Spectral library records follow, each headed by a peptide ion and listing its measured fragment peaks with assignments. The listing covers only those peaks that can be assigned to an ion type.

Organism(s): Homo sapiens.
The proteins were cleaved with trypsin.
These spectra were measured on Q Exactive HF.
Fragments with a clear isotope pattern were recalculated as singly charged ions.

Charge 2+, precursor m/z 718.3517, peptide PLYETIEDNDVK
183.149(1000) = a2
211.143(561) = b2
1225.562(420) = y10
475.251(249) = y4
933.452(248) = y8
1062.483(210) = y9
147.113(194) = y1
246.181(165) = y2
832.397(145) = y7
215.138(131) = internal-TI
590.277(121) = y5
374.206(107) = b3
1208.527(98) = y10-NH3
1044.477(95) = y9-H2O
293.113(90) = internal-YE
503.251(89) = b4
249.159(71) = internal-LY-CO
394.160(68) = internal-YET
187.143(59) = internal-TI-CO
329.145(58) = internal-NDV
197.128(58) = internal-TI-H2O
586.284(57) = b5-H2O
474.148(57) = internal-EDND
243.132(56) = internal-IE
265.118(55) = internal-YE-CO
277.154(53) = internal-LY
604.290(52) = b5
1338.639(50) = y11
Assignment confidence: high, 99%